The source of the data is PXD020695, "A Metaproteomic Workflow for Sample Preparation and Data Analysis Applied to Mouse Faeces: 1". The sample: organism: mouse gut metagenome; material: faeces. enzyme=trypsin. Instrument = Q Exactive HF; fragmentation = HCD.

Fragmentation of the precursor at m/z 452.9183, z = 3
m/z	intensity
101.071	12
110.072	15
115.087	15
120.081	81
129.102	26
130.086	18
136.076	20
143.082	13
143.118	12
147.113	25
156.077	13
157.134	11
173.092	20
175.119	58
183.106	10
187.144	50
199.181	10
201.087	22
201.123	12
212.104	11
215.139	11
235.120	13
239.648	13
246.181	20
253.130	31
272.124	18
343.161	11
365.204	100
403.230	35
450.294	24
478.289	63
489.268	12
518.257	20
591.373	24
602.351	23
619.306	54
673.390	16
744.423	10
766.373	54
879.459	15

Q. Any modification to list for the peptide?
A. No.

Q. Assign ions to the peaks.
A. y1 +R = 175.12, y3 +LD = 403.23, y4 +D = 518.26, y5 +T = 619.31, y6 +F = 766.37, y7 +L = 879.46, b3 +RAH = 365.20, b3²⁺ = 183.11, b4 +L = 478.29, b4²⁺ = 239.65, b5 +L = 591.37, a4 = 450.29, H immonium = 110.07, F immonium = 120.08

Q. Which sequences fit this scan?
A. RAHLLFTDLDR (prob. 0.95); else RAHLLFTDIDR (prob. 0.05)

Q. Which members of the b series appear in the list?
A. b3, b4 and b5.

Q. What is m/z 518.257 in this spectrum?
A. Identity of m/z 518.257: y4 - the last 4 residues (DLDR), charge 1+.

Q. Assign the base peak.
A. The annotation at m/z 365.204 is b3, which stands for the first 3 residues (RAH), charge 1+.